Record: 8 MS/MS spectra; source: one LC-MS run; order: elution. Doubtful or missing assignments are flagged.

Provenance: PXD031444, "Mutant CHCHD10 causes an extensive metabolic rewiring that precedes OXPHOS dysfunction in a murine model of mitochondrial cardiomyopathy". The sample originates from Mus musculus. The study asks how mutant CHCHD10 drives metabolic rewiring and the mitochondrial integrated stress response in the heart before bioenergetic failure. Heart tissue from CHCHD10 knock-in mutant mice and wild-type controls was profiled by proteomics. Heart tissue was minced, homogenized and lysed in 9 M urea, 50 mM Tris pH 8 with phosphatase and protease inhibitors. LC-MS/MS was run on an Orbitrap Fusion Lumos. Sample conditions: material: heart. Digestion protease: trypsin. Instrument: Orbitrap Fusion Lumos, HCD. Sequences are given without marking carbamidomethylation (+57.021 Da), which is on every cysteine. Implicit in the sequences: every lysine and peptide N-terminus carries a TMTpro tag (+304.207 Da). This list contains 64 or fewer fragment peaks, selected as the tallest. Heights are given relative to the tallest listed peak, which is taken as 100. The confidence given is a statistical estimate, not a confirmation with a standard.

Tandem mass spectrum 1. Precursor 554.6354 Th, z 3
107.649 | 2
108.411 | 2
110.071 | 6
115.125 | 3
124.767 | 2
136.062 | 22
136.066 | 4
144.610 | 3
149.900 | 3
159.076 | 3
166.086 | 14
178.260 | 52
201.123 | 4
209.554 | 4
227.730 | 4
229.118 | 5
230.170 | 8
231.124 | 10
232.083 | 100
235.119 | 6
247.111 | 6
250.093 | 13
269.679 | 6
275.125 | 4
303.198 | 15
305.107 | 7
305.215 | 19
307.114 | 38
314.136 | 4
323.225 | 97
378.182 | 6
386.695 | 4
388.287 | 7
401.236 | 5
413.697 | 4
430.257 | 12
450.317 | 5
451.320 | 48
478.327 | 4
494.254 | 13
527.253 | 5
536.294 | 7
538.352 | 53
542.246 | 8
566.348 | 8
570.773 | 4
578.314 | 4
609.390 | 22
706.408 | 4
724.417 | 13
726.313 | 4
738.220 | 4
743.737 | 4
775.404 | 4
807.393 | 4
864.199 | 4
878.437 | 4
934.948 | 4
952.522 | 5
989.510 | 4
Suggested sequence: unassigned

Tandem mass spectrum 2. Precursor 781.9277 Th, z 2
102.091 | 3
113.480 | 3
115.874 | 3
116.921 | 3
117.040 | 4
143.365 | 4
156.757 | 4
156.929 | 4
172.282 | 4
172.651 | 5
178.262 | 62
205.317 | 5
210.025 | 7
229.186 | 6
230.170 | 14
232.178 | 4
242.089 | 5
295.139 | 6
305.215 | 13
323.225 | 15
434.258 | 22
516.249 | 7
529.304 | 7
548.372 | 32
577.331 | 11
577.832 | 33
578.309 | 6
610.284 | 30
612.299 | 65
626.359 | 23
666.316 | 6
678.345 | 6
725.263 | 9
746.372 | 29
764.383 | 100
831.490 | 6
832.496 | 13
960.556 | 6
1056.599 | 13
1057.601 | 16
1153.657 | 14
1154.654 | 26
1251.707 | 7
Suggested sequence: no reliable match

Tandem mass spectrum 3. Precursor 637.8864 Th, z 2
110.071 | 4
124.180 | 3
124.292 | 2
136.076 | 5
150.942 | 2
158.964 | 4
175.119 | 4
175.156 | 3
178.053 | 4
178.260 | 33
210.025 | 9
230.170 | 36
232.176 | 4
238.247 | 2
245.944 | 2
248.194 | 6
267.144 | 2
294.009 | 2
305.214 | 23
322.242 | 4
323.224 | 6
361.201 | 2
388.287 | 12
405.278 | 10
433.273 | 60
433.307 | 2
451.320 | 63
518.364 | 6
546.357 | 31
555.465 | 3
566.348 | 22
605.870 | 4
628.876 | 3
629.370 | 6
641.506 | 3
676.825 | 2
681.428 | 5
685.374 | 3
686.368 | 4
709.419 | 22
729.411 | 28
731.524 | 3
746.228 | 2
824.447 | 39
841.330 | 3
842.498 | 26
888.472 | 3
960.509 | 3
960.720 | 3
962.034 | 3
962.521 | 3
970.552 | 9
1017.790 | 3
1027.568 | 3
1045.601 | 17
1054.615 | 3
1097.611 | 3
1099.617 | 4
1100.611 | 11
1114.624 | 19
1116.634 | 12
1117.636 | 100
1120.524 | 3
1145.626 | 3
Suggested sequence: no confident match

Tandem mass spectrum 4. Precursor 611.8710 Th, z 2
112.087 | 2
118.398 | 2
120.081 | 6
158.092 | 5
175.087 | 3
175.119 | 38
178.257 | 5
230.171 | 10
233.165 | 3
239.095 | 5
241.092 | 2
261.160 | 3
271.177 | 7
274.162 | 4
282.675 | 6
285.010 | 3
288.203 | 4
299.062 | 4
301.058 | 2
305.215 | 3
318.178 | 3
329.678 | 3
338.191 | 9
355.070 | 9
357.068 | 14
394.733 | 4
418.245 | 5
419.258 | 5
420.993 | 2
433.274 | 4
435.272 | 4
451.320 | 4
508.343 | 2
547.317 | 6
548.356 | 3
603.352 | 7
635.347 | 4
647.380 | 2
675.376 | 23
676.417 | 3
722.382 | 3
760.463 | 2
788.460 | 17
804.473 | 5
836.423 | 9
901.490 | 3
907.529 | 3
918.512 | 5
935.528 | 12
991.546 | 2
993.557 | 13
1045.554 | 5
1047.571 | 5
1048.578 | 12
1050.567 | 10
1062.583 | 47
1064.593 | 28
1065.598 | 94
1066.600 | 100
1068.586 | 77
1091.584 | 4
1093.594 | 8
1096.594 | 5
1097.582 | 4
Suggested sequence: NQQIFLR
Match probability: 90%
Modifications: only the fixed ones
Bonds covered: 6 of 6
Taxon: Mus musculus
Order not shown by the fragments: none
Peak assignments: imm(R-17) at 112.09; imm(F) at 120.08; y1-17 at 158.09; y1 at 175.12; y2-17 at 271.18; y2 at 288.20; intact tag at 305.22; y3-17 at 418.25; b1 at 419.26; y3 at 435.27; b2 at 547.32; y4 at 548.36; precursor-17(2+) at 603.35; a3 at 647.38; b3 at 675.38; y5 at 676.42; a4 at 760.46; b4 at 788.46; y6 at 804.47; a5 at 907.53; b5 at 935.53

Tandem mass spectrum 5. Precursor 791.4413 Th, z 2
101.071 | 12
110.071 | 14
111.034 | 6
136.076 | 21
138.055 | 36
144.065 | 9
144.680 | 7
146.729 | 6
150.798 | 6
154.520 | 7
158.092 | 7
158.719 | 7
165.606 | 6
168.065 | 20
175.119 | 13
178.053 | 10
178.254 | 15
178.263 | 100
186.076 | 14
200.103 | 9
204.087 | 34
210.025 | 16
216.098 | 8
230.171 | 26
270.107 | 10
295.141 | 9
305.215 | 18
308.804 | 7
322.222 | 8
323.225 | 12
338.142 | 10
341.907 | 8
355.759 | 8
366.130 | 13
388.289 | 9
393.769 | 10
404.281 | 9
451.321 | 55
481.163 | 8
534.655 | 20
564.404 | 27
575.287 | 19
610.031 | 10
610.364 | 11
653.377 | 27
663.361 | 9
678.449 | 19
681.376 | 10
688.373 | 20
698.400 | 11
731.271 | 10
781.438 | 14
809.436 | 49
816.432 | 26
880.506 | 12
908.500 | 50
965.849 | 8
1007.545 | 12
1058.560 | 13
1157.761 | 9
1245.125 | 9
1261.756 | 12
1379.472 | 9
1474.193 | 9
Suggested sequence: none found

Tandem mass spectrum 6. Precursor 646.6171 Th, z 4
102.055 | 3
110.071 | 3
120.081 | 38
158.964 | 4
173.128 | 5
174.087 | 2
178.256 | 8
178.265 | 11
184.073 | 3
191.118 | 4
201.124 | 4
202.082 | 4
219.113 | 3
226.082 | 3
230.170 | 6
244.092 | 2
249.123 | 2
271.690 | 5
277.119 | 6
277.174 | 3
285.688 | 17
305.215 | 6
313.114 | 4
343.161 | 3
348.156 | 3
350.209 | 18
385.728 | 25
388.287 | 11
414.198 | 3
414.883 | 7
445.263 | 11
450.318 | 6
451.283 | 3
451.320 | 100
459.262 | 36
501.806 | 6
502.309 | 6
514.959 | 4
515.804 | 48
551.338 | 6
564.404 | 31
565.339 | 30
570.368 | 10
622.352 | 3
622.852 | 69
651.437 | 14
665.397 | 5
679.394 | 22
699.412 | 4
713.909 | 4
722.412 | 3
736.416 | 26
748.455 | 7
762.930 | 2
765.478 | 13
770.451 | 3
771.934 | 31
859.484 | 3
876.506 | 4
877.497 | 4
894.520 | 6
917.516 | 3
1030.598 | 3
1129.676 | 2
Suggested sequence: none found

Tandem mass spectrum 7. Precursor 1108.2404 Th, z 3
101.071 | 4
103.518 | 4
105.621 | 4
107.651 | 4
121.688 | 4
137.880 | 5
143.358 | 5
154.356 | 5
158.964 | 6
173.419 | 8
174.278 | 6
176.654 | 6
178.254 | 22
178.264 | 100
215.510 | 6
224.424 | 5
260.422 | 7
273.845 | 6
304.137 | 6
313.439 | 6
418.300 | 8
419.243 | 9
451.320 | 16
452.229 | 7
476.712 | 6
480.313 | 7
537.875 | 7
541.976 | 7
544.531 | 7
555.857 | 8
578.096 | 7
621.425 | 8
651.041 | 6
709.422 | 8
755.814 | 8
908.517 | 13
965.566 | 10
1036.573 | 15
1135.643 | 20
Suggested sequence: LYQQAQVPSVDFQCFLETNEGLK
Match probability: 90%
Modifications: only the fixed ones
Bonds covered: 8 of 22
Taxon: Mus musculus
Order not shown by the fragments: Y2-Q3, Q4-A5, P8-E17, T18-E20, G21-L22
Peak assignments: imm(Q) at 101.07; b1 at 418.30; y1 at 451.32; y3 at 621.43; b3 at 709.42; b5 at 908.52; y6 at 965.57; b6 at 1036.57; b7 at 1135.64

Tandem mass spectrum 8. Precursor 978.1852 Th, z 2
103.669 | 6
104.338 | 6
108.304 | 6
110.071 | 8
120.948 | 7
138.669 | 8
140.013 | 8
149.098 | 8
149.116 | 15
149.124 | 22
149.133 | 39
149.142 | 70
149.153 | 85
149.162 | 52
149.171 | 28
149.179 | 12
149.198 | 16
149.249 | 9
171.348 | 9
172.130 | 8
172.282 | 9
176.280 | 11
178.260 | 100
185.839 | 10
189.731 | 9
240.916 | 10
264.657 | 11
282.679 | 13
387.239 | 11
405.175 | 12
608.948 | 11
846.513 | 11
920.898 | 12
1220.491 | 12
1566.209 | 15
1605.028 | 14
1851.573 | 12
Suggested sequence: unassigned